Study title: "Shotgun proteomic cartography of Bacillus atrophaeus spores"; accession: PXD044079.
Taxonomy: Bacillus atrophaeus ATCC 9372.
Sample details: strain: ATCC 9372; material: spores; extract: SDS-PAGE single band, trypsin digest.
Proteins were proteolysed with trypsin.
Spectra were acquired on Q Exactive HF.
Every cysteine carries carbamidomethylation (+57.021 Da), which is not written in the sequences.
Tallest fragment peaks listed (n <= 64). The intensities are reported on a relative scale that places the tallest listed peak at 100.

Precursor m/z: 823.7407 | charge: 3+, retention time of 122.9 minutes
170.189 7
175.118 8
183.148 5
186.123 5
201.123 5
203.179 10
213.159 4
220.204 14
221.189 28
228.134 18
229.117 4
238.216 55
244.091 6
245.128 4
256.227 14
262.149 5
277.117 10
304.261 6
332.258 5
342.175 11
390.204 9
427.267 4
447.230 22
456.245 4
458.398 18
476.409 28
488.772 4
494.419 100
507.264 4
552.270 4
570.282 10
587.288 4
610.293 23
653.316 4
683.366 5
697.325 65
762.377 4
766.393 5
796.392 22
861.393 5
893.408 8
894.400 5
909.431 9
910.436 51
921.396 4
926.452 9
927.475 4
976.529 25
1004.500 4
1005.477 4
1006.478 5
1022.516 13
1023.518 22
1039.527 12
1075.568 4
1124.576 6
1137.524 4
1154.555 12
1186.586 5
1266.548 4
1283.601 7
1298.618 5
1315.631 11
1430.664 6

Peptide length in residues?
The peptide is 21 residues long.

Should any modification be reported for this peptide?
No, none to report.

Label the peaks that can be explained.
* 175.12 = y1
* 262.15 = y2
* 390.20 = y3
* 447.23 = y4
* 610.29 = y5
* 697.33 = y6
* 796.39 = y7
* 910.44 = y8
* 1023.52 = y9
* 1154.56 = y10
* 1283.60 = y11
* 1430.66 = y12
* 228.13 = b2
* 342.18 = b3
* 570.28 = b5
* 683.37 = b6
* 926.45 = b8
* 1039.53 = b9
* 1186.59 = b10
* 1315.63 = b11
* 245.13 = y2-NH3
* 893.41 = y8-NH3
* 1006.48 = y9-NH3
* 1137.52 = y10-NH3
* 1266.55 = y11-NH3
* 552.27 = b5-H2O
* 909.43 = b8-NH3
* 1022.52 = b9-NH3
* 1298.62 = b11-NH3
* 201.12 = LD-CO internal
* 229.12 = LD internal
* 244.09 = DQ internal
* 277.12 = FE internal
* 456.25 = NLDL internal

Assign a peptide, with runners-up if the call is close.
{"INNLDLDQLFEMLNVSYGQSR": "99%"}